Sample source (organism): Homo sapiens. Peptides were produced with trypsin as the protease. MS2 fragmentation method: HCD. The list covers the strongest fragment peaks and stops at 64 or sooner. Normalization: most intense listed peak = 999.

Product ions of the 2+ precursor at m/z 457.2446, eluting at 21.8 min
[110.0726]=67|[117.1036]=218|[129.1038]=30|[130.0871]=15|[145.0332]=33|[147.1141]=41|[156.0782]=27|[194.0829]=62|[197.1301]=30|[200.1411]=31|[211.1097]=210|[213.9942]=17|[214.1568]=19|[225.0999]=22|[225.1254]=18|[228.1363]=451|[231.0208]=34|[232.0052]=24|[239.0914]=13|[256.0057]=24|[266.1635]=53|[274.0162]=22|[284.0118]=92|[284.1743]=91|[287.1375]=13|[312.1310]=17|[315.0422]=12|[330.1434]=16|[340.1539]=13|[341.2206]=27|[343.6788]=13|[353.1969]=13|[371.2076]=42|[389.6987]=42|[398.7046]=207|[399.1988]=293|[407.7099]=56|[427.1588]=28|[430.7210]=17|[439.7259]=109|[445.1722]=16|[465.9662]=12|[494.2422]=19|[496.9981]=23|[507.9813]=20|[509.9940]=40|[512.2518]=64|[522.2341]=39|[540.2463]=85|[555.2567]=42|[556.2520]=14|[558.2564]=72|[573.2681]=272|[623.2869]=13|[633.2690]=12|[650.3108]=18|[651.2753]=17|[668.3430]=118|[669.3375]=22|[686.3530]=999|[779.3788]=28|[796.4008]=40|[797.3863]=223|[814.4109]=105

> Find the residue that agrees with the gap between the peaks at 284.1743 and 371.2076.
For a gap of 87.0333, the match is serine (S), with residue mass 87.0320.

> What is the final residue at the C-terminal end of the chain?
That is lysine (K).

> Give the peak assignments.
147.11 → y_1 +K
284.17 → y_2 +H
371.21 → y_3 +S
573.27 → y_5 +DS
287.14 → y_5++
686.35 → y_6 +L
343.68 → y_6++
814.41 → y_7 +Q
407.71 → y_7++
228.14 → b_2 +VQ
341.22 → b_3 +L
129.10 → y_1-H2O
130.09 → y_1-NH3
266.16 → y_2-H2O
353.20 → y_3-H2O
555.26 → y_5-H2O
668.34 → y_6-H2O
796.40 → y_7-H2O
797.39 → y_7-NH3
398.70 → y_7-H2O++
399.20 → y_7-NH3++
211.11 → b_2-NH3
200.14 → a_2
225.10 → internal SH
312.13 → internal SSH
427.16 → internal DSSH
110.07 → H immonium

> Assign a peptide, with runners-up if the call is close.
VQLDSSHK
Chance of being right: 99%

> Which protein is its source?
Two pore channel protein 2 (TPCN2, Q8NHX9), residues 369 to 376.

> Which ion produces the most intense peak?
Ion: y_6. m/z: 686.3530. Corresponds to the last 6 residues (LDSSHK), charge 1+.